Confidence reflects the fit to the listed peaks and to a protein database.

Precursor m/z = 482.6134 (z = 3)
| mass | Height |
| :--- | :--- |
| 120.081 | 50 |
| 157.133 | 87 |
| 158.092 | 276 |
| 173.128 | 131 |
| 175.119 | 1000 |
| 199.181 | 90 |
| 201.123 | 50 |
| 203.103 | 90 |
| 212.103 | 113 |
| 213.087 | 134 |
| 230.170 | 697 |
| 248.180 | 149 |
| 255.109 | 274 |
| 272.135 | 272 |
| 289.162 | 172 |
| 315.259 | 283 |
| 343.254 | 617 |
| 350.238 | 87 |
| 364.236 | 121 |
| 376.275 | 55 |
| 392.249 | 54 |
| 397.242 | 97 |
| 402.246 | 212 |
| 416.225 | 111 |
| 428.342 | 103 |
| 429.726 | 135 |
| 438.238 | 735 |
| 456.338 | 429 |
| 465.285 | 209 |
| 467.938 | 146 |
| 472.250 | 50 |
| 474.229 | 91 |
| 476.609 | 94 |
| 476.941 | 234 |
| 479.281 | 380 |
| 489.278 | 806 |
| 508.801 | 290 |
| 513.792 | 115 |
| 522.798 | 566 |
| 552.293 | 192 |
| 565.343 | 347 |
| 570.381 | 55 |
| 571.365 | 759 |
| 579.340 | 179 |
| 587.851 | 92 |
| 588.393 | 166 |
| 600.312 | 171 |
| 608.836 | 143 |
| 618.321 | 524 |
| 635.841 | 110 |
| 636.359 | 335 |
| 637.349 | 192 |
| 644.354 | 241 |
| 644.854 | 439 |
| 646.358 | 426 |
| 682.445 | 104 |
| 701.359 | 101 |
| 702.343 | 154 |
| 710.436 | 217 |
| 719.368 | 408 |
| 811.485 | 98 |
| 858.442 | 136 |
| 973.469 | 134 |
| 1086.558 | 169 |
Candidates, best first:
1) [TMT6plex]-LIDRTESLNR	confident, 99%
PTMs: a TMT 6/10/11-plex tag on the N-terminus | Formula: C58[13C]4H109N18[15N]O20 | Precursor error: -1.2 ppm | Share of listed intensity explained: 72% | Source protein: Lymphocyte-specific protein 1 (LSP1, P33241) | Organism: Homo sapiens | Measured neutral mass: 1444.818 Da | Residues the ladder does not order: none
Fragment ions: {"y(1)-NH3": 158.09, "internal SL-CO": 173.13, "y(1)": 175.12, "internal SL": 201.12, "tag ion": 230.17, "y(2)-NH3": 272.14, "y(2)": 289.16, "a(1)": 315.26, "b(1)": 343.25, "b(4)(2+)": 364.24, "y(3)": 402.25, "a(2)": 428.34, "y(7)-NH3(2+)": 429.73, "y(7)(2+)": 438.24, "b(2)": 456.34, "y(4)-NH3": 472.25, "internal RTES": 474.23, "precursor-H2O(3+)": 476.61, "precursor-NH3(3+)": 476.94, "b(6)(2+)": 479.28, "y(4)": 489.28, "b(7)-H2O(2+)": 513.79, "b(7)(2+)": 522.80, "y(9)(2+)": 552.29, "b(3)": 571.37, "b(8)(2+)": 579.34, "y(5)-H2O": 600.31, "y(5)": 618.32, "b(9)(2+)": 636.36, "y(6)-H2O": 701.36, "y(6)-NH3": 702.34, "b(4)-NH3": 710.44, "y(6)": 719.37, "b(5)-NH3": 811.49, "y(7)-NH3": 858.44, "y(8)-NH3": 973.47, "y(9)-NH3": 1086.56}

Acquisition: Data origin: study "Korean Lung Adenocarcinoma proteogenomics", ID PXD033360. In terms of species, the sample is from Homo sapiens. Experimental condition: material: lung tissue; clinical group: never-smoker lung adenocarcinoma without EGFR or ALK alteration; extract: tryptic peptides, high-pH reversed-phase fraction, global proteome; fraction: 18. Proteins were proteolysed with trypsin. Acquired on Q Exactive with HCD.